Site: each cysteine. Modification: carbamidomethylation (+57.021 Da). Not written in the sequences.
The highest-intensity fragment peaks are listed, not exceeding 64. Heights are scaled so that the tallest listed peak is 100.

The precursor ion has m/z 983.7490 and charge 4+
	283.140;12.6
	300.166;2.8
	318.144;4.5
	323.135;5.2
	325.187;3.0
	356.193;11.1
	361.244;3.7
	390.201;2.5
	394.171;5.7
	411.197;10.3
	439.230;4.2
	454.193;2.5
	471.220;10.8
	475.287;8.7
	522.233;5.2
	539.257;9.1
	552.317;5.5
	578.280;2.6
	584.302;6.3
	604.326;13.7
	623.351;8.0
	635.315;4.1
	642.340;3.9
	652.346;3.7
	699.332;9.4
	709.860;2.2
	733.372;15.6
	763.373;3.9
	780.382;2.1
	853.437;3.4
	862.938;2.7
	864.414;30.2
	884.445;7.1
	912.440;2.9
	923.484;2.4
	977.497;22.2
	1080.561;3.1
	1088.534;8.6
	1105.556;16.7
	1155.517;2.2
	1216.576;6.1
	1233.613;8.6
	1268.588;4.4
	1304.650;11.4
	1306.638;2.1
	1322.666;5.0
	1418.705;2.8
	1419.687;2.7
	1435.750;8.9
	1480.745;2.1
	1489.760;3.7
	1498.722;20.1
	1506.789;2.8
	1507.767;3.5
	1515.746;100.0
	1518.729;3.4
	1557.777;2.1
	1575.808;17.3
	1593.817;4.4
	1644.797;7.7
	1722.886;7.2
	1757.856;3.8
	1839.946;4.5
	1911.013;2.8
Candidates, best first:
1. NQLDLDGKPNLNLASFVSTFLEPNAQQLMEENLTK [0.99]
PTMs: none | Theoretical neutral mass: 3930.9673 Da | Error: -0.1 ppm | Intensity explained: 84% | Bond coverage: 23 of 34 | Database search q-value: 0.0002
Fragment ions: 1515.746 y13, 864.414 y7, 977.497 y8, 1498.722 y13-NH3, 1575.808 b15-H2O, 1105.556 y9, 733.372 y6, 604.326 y5, 283.140 internal PNA, 1304.650 y11, 356.193 b3, 471.220 b4, 411.197 internal PNAQ, 699.332 b6, 539.257 internal PNAQQ, 1435.750 b13, 475.287 y4, 1088.534 y9-NH3, 1233.613 y10, 623.351 internal PNLNLA, 1644.797 y14, 1722.886 b16-H2O, 884.445 b8, 584.302 b5, 1216.576 y10-NH3, 552.317 internal PNLNL, 1322.666 b12, 1839.946 b17, 1593.817 b15, 439.230 internal PNLN, 1757.856 y15, 361.244 y3, 1489.760 b14-NH3, 325.187 internal PNL, 1418.705 y12, 1506.789 b14, 390.201 internal FLE, 454.193 b4-NH3, 709.860 y12²⁺

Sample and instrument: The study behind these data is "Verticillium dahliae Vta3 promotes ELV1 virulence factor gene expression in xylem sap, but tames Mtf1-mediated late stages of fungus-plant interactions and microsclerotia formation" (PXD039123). Sampled organism(s): Verticillium dahliae JR2. Enzyme: trypsin. Measured on Q Exactive HF. Charge deconvolution was applied to those fragments whose charge was readable.